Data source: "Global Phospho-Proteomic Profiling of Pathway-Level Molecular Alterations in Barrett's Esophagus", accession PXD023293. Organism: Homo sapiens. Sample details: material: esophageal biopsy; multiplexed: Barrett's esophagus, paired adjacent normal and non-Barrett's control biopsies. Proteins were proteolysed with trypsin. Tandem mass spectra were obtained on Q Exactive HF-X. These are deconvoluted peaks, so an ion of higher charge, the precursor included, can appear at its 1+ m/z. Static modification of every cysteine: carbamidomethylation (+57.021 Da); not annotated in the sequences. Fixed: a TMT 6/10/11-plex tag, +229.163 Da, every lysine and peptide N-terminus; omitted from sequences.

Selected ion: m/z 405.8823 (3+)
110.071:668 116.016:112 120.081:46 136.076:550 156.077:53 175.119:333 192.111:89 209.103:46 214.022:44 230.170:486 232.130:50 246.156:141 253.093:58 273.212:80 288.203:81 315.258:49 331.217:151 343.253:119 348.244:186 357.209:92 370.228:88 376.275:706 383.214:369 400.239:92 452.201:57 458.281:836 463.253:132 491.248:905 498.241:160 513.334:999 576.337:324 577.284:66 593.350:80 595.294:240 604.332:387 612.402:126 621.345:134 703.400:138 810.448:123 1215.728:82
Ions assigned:
110.07 → immonium H
136.08 → immonium Y
175.12 → y1
192.11 → y3^2+
209.10 → internal-HA
230.17 → tag ion
246.16 → y2
253.09 → internal-DH
315.26 → a1
343.25 → b1
383.21 → y3
458.28 → b2
498.24 → y4
577.28 → y5-H2O
593.35 → a3
595.29 → y5
621.35 → b3
Interpretation: LDYPDHAR
Assignment confidence: 0.99
Mods: only the fixed ones
Calculated monoisotopic mass: 1214.6247 Da
Precursor error: +0.3 ppm
Cleavages seen: 7 of 7
Source protein: Transmembrane protein 79 (TMEM79, Q9BSE2)
Position in protein: 376-383
Measured neutral mass: 1214.625 Da